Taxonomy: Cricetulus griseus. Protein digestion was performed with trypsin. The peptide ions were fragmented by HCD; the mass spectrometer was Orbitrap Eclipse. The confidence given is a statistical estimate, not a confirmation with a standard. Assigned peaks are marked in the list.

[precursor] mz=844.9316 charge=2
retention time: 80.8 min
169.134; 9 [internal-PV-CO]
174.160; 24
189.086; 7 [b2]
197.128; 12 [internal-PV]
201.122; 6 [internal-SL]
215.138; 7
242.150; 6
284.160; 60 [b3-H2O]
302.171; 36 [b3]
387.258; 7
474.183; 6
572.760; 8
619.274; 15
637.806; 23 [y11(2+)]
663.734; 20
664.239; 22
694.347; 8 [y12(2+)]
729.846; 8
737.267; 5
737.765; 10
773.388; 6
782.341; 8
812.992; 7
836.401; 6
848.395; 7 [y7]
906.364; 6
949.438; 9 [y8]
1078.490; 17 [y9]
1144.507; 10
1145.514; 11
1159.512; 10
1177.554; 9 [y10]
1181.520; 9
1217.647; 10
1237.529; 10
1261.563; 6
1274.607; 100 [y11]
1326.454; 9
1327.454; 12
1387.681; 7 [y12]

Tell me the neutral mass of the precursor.
The calculation (m/z − 1.00728) × 2 returns 1687.849 Da.

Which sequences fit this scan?
TSLLPVETSQDLEEK, 0.99

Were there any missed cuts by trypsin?
None present.